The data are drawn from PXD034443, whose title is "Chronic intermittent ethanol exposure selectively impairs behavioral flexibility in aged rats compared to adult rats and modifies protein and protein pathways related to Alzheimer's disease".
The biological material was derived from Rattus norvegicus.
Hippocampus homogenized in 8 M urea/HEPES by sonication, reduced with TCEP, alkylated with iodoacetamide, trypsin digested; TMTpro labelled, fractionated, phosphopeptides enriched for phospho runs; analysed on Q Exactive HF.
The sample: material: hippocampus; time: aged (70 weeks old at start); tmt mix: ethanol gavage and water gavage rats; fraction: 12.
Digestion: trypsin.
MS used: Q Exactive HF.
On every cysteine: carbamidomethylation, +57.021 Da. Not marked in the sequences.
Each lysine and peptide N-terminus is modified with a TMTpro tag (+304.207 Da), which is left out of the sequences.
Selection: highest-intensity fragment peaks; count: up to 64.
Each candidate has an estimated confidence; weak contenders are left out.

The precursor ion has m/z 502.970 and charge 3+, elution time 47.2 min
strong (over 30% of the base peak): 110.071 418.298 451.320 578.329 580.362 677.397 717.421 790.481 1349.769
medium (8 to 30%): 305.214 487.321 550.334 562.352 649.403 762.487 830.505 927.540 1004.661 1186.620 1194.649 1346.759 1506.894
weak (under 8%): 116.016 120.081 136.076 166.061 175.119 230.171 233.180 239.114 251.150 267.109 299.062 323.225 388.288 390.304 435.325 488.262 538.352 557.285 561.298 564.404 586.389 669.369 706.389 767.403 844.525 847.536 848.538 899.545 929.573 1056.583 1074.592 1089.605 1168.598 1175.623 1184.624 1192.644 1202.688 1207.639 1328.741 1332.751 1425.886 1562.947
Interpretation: LCVLHEK
Reliability: secure
Also possible: none
Chemical formula: C55[13C]14H117N13[15N]4O17S
Calculated mass: 1505.8885 Da
Bonds covered: 6 of 6
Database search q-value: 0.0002
Neutral mass: 1505.888 Da
Residues whose order the peaks leave open: none
Peaks accounted for:
* 110.071 = H immonium
* 717.421 = y3
* 677.397 = b3
* 578.329 = b2
* 790.481 = b4
* 580.362 = y2
* 451.320 = y1
* 418.298 = b1
* 649.403 = a3
* 1506.894 = p
* 830.505 = y4
* 305.214 = cleaved tag
* 927.540 = b5
* 762.487 = a4
* 562.352 = y2-H2O
* 550.334 = a2
* 1089.605 = y6
* 267.109 = int(HE)
* 1056.583 = b6
* 899.545 = a5
* 251.150 = int(LH)
* 390.304 = a1
* 929.573 = y5
* 239.114 = int(HE-CO)